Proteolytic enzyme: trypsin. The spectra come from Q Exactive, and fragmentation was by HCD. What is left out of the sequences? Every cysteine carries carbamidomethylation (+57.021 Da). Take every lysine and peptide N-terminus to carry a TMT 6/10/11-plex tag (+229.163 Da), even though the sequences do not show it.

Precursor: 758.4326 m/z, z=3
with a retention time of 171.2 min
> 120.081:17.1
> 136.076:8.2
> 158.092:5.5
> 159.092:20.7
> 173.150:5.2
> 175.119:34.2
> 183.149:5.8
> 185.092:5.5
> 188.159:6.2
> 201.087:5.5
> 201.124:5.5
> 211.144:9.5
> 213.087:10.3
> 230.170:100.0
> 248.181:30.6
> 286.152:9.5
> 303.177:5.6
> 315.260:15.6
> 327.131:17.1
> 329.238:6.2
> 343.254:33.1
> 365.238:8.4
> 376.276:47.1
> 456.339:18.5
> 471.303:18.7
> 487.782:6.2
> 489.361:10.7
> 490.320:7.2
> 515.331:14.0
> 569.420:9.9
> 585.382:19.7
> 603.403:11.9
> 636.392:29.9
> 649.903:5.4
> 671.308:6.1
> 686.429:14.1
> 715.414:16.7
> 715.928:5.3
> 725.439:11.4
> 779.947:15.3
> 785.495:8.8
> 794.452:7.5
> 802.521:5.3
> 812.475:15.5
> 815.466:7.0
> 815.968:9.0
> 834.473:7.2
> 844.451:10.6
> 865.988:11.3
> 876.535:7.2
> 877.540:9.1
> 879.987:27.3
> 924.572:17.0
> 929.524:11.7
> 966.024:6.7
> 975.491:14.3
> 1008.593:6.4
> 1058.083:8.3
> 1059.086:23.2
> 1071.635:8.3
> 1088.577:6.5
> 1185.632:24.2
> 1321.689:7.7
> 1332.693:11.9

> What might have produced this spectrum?
LLETVRFPLMEAEVLQR
Conf.: very high, 99%

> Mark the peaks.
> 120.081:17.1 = immonium F
> 136.076:8.2 = unassigned
> 158.092:5.5 = y1-NH3+
> 159.092:20.7 = unassigned
> 173.150:5.2 = unassigned
> 175.119:34.2 = y1+
> 183.149:5.8 = internal-PL-CO
> 185.092:5.5 = unassigned
> 188.159:6.2 = unassigned
> 201.087:5.5 = internal-EA
> 201.124:5.5 = internal-TV
> 211.144:9.5 = internal-PL
> 213.087:10.3 = unassigned
> 230.170:100.0 = whole tag
> 248.181:30.6 = unassigned
> 286.152:9.5 = y2-NH3+
> 303.177:5.6 = y2+
> 315.260:15.6 = a1+
> 327.131:17.1 = unassigned
> 329.238:6.2 = unassigned
> 343.254:33.1 = b1+
> 365.238:8.4 = unassigned
> 376.276:47.1 = unassigned
> 456.339:18.5 = b2+
> 471.303:18.7 = b6++
> 487.782:6.2 = unassigned
> 489.361:10.7 = unassigned
> 490.320:7.2 = unassigned
> 515.331:14.0 = y4+
> 569.420:9.9 = unassigned
> 585.382:19.7 = b3+
> 603.403:11.9 = unassigned
> 636.392:29.9 = unassigned
> 649.903:5.4 = b9++
> 671.308:6.1 = internal-PLMEAE
> 686.429:14.1 = b4+
> 715.414:16.7 = y6+
> 715.928:5.3 = unassigned
> 725.439:11.4 = unassigned
> 779.947:15.3 = b11++
> 785.495:8.8 = b5+
> 794.452:7.5 = unassigned
> 802.521:5.3 = unassigned
> 812.475:15.5 = unassigned
> 815.466:7.0 = b12++
> 815.968:9.0 = b12++ isotope
> 834.473:7.2 = unassigned
> 844.451:10.6 = y7+
> 865.988:11.3 = unassigned
> 876.535:7.2 = unassigned
> 877.540:9.1 = unassigned
> 879.987:27.3 = b13++
> 924.572:17.0 = b6-NH3+
> 929.524:11.7 = b14++
> 966.024:6.7 = y16++
> 975.491:14.3 = y8+
> 1008.593:6.4 = unassigned
> 1058.083:8.3 = unassigned
> 1059.086:23.2 = unassigned
> 1071.635:8.3 = b7-NH3+
> 1088.577:6.5 = y9+
> 1185.632:24.2 = y10+
> 1321.689:7.7 = unassigned
> 1332.693:11.9 = y11+